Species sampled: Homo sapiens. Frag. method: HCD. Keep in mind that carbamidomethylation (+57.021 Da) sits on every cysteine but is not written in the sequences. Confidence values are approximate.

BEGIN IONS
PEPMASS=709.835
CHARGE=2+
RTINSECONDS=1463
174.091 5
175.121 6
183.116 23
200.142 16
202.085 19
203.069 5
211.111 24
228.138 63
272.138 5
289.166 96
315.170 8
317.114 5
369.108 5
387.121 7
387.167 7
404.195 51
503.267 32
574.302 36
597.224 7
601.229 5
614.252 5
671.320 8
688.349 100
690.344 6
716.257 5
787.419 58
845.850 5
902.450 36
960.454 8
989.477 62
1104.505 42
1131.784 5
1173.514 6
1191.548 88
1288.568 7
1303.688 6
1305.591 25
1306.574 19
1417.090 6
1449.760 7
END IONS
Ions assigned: 175.121 = y1 | 289.166 = y2 | 404.195 = y3 | 503.267 = y4 | 574.302 = y5 | 688.349 = y6 | 787.419 = y7 | 902.450 = y8 | 989.477 = y9 | 1104.505 = y10 | 1191.548 = y11 | 1305.591 = y12 | 228.138 = b2 | 315.170 = b3 | 272.138 = y2-NH3 | 387.167 = y3-NH3 | 671.320 = y6-NH3 | 1288.568 = y12-NH3 | 211.111 = b2-NH3 | 614.252 = b6-H2O | 200.142 = a2 | 174.091 = int. NS-CO | 202.085 = int. NS | 203.069 = int. SD | 317.114 = int. NSD
Peptide candidates:
1. INSDSDVNAVDNR (prob. 99%)
PTMs: none
From protein: Ankyrin repeat and death domain-containing protein 1A (ANKDD1A, Q495B1)
Location: 311-323
Organism: Homo sapiens
Neutral mass: 1417.655 Da